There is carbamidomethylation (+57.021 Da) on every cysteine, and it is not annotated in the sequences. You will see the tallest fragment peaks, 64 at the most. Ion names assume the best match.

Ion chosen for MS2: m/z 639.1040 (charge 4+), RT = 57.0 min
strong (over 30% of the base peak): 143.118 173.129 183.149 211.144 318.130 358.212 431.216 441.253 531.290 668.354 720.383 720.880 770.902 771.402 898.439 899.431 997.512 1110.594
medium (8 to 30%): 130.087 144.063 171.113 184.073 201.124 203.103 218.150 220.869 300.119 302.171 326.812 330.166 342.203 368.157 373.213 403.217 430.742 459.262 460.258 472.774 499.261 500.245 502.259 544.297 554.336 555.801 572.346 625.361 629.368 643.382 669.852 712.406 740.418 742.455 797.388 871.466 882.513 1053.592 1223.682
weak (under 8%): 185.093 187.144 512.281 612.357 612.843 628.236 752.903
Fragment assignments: y9 at 997.51, y8 at 898.44, y10 at 1110.59, y6 at 668.35, internal PL-CO at 183.15, internal TTD at 318.13, a2 at 143.12, y14^2 13C at 771.40, internal PL at 211.14, y13^2 13C at 720.88, y13^2 at 720.38, internal ITTD at 431.22, y14^2 at 770.90, y5 at 531.29, internal PLF at 358.21, internal TDI at 330.17, internal SITT at 403.22, y7 at 797.39, y2-NH3 at 201.12, y12^2 at 669.85, y10^2 at 555.80, b2 at 171.11, internal PLFTLA at 643.38, b6 at 629.37, internal SIT at 302.17, internal PLFTL at 572.35, y4 at 460.26, internal TTD-H2O at 300.12, y11 at 1223.68, y9^2 at 499.26, y2 at 218.15, y1-NH3 at 130.09, internal DII at 342.20, internal PLFT at 459.26, b9-H2O at 882.51, internal TEH at 368.16, internal TT at 203.10, b7 at 742.46, internal TT-H2O at 185.09
Match: VAPLFTLASITTDIIVTEHANQAK
Match probability: 99%
Next best: none
Mods: none | Precursor error: +0.7 ppm | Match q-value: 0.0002 | Species: Homo sapiens | Observed mass: 2552.387 Da | Stretches of unproven order: V1-A2, P3-T6, A8-I10, N21-Q22, A23-K24

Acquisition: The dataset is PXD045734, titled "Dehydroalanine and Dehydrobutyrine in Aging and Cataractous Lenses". The origin of the sample is Homo sapiens. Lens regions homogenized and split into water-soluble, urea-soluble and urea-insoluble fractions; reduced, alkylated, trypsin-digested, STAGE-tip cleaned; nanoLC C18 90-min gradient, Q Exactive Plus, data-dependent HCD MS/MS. Sample details: material: lens fiber cells; extract: urea-insoluble fraction. Digestion enzyme: trypsin. Tandem mass spectra were obtained by HCD.